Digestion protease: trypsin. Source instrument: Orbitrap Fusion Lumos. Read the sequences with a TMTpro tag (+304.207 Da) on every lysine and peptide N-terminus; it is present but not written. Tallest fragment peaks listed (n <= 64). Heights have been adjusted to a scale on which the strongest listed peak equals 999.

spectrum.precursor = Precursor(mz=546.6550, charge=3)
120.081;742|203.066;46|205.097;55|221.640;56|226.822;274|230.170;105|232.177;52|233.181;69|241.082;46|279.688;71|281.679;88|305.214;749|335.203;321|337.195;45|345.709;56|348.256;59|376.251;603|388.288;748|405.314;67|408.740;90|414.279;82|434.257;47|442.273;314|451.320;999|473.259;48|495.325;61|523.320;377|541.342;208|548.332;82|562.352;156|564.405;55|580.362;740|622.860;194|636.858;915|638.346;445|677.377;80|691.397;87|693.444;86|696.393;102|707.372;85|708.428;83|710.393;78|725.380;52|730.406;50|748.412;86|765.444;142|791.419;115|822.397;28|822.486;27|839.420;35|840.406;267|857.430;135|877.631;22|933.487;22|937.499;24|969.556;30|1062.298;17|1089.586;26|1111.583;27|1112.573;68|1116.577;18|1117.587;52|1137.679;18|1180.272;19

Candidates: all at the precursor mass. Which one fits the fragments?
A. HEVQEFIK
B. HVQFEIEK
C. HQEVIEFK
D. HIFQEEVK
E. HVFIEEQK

Best fit: B
Matching the b and y ions to the spectrum gives 4 for A, 11 for B, 3 for C, 3 for D and 5 for E.

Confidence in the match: secure
Identified fragments: y1 = 451.32 | whole tag = 305.21 | Imm-F = 120.08 | y2 = 580.36 | b3^2 = 335.20 | b1 = 442.27 | b2 = 541.34 | y2-H2O = 562.35 | b4^2 = 408.74 | y2-H2O^2 = 281.68 | y3 = 693.44 | a1 = 414.28 | b1^2 = 221.64 | b5^2 = 473.26 | y5 = 969.56 | y4 = 822.49
Apparently also in the isolation window: AFDSDKFGQEK, 4+, precursor 546.81. Ions: b2 = 523.32 | b3 = 638.35 | b4 = 725.38 | y4 = 765.44 | b5 = 840.41